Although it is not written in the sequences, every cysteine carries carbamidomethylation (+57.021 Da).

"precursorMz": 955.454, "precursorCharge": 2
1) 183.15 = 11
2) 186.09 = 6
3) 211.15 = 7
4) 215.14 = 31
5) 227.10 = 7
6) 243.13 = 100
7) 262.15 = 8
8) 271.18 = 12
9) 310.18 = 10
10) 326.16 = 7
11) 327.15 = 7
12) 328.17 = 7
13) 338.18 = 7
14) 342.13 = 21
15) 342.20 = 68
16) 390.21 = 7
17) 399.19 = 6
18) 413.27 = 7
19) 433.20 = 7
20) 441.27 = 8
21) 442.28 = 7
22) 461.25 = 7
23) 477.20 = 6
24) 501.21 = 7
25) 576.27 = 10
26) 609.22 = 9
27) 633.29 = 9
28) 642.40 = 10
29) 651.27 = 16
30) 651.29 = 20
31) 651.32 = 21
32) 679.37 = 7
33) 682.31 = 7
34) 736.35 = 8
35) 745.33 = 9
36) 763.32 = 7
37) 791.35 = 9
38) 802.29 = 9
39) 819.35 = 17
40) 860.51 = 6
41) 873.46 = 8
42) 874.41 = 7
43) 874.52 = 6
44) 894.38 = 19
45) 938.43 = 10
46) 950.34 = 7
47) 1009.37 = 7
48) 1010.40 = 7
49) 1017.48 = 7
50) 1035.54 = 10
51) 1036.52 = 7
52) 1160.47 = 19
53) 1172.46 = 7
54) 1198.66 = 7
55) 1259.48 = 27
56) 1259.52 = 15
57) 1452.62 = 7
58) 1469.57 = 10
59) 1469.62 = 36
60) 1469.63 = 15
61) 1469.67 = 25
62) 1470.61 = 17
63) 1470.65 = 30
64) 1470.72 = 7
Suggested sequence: LEVVPISYDNEPEDYK
Certainty: high
Not ruled out: none close
Elemental formula: C86H128N18O31
Explained intensity: 39%
Residues whose order the peaks leave open: L1-E2, P5-I6, Y8-D9, N10-E11, P12-D14, Y15-K16
Peak assignments:
mz,ion
310.18,y(2)
651.29,y(5)
894.38,y(7)
1172.46,y(9)
1259.52,y(10)
1469.63,y(12)
243.13,b(2)
342.20,b(3)
441.27,b(4)
633.29,y(5)-H2O
763.32,y(6)-NH3
1452.62,y(12)-NH3
215.14,a(2)
342.13,int PED

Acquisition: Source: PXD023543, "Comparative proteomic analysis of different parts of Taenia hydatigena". Source species: Taenia hydatigena. Digest: trypsin. Instrument = TripleTOF 5600.